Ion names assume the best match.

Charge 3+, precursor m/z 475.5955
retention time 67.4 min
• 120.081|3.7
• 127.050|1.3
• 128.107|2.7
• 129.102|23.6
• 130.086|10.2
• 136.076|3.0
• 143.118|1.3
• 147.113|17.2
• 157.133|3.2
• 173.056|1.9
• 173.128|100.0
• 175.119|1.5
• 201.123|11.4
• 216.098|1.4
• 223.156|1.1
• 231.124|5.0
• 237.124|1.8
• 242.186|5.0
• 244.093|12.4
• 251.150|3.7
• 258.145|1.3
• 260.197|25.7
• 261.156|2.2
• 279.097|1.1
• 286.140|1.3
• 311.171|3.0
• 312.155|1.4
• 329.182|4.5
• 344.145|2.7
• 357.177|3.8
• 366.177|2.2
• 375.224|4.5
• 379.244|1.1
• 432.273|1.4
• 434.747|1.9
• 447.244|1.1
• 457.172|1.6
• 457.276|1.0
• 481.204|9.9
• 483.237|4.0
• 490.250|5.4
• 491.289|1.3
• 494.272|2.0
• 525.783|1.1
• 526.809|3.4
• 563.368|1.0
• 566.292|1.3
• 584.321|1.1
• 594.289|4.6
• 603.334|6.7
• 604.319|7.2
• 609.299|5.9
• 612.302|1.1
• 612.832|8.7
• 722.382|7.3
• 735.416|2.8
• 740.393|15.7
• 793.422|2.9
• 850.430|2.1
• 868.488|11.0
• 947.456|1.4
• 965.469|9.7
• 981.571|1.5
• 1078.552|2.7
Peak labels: 147.113 (y1+ +K), 260.197 (y2+ +L), 375.224 (y3+ +D), 490.250 (y4+ +D), 603.334 (y5+ +L), 740.393 (y6+ +H), 868.488 (y7+ +K), 434.747 (y7++), 981.571 (y8+ +I), 491.289 (y8++), 526.809 (y9++ +A), 584.321 (y10++ +D), 612.832 (y11++ +G), 201.123 (b2+ +SL), 258.145 (b3+ +G), 525.783 (b10++), 129.102 (y1-H2O+), 130.086 (y1-NH3+), 242.186 (y2-H2O+), 722.382 (y6-H2O+), 604.319 (y11-NH3++), 173.128 (a2+), 173.056 (int(GD)), 223.156 (int(HL-CO)), 244.093 (int(GDA)), 251.150 (int(HL)), 286.140 (int(LGD)), 344.145 (int(LDD)), 357.177 (int(LGDA)), 366.177 (int(HLD)), 379.244 (int(IKH)), 481.204 (int(HLDD)), 494.272 (int(KHLD))
Candidates, best first:
1. SLGDAIKHLDDLK (99%)
Modifications: none; Chemical formula: C62H105N17O21; Theoretical neutral mass: 1423.7671 Da; Protein's organism: Homo sapiens; Observed mass: 1423.765 Da

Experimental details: The biological material was derived from Homo sapiens. Sample conditions: clinical group: histologically normal; time: fetal; material: liver; extract: basic reversed-phase peptide fractionation; method: basic reversed-phase fractionation, LTQ Orbitrap Elite; fraction: 10. Fragment ions were generated by HCD.